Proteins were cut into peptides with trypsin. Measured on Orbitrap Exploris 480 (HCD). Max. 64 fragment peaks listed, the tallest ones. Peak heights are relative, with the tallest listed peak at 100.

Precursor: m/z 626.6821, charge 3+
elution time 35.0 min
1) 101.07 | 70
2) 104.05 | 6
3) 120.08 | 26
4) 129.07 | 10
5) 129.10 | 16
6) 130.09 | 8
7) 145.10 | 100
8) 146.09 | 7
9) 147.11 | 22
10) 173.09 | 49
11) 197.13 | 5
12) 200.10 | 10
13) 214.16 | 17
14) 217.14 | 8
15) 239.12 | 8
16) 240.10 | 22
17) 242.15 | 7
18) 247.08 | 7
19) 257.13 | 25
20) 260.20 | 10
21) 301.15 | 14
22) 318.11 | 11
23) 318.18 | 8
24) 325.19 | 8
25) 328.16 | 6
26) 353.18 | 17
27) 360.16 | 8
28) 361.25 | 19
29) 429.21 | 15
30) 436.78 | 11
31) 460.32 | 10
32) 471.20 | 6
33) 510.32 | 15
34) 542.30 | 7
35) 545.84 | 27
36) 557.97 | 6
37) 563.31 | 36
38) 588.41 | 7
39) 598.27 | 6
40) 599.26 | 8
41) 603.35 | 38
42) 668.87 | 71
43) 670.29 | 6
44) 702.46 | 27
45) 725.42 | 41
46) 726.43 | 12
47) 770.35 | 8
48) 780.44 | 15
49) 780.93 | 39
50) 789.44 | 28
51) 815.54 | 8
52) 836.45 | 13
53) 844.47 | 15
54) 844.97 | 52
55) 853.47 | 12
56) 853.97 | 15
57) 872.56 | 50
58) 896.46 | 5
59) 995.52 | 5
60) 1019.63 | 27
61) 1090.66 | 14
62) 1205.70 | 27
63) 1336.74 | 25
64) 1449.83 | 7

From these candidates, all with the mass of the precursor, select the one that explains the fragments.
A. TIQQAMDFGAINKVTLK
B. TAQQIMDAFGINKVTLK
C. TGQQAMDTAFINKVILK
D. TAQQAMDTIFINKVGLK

B. b and y ions that find a matching peak: 14 for A, 25 for B, 2 for C and 9 for D.

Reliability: almost certain, 99%
Fragment annotation:
imm. Q	101.07
imm. M	104.05
imm. F	120.08
y1-H2O	129.10
y1-NH3	130.09
a2	145.10
y1	147.11
b2	173.09
AQ internal	200.10
QI-CO internal	214.16
QI internal	242.15
MD internal	247.08
QQ internal	257.13
y2	260.20
b3	301.15
MDA internal	318.11
FGI internal	318.18
AQQ internal	328.16
IMD internal	360.16
y3	361.25
b4	429.21
y8 2+	436.78
y4	460.32
y9 2+	510.32
b5	542.30
y10 2+	545.84
y5	588.41
y11 2+	603.35
y12 2+	668.87
y6	702.46
y13 2+	725.42
b7-H2O	770.35
y14-H2O 2+	780.44
y14-NH3 2+	780.93
y14 2+	789.44
y7	815.54
y15-H2O 2+	844.47
y15-NH3 2+	844.97
y15 2+	853.47
y15 2+ 13C	853.97
y8	872.56
y9	1019.63
y10	1090.66
y11	1205.70
y12	1336.74
y13	1449.83